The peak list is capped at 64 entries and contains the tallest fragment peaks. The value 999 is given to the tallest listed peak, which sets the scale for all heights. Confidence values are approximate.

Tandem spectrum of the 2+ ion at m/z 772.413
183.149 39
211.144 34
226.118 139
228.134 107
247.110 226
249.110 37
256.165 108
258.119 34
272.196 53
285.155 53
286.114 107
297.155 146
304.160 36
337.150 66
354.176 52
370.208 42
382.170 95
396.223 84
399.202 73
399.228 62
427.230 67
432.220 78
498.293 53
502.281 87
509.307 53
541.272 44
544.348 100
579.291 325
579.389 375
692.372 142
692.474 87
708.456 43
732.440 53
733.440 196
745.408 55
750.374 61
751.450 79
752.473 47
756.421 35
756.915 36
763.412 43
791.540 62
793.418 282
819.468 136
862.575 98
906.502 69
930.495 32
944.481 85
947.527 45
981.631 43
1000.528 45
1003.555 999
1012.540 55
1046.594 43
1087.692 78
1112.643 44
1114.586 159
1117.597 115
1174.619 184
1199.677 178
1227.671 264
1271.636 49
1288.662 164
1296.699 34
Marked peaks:
ion	m/z
y2 +ER	304.160
y3 +Q	432.220
y4 +F	579.291
y5 +I	692.372
y6 +T	793.418
y7 +I	906.502
y8 +P	1003.555
y8^2+	502.281
y9 +N	1117.597
y10 +G	1174.619
y11 +N	1288.662
b2 +(carb)-VI	256.165
b3 +N	370.208
b4 +G	427.230
b5 +N	541.272
y11-NH3	1271.636
b9-H2O	947.527
precursor-H2O^2+	763.412
int(PI-CO)	183.149
int(PI)	211.144
int(IN)	228.134
int(ING)	285.155
int(NGN)	286.114
Call: (carb)-VINGNPITIFQER (confidence 99%)
Modified residues: carbamylation on the N-terminus
Elemental formula: C68H110N20O21
Monoisotopic mass: 1542.8154 Da
Share of listed intensity explained: 47%
Bond coverage: 10 of 12
Order not fixed by the main ion series: V1-I2, E12-R13

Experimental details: The sample was prepared from Homo sapiens. Precursors were fragmented using HCD.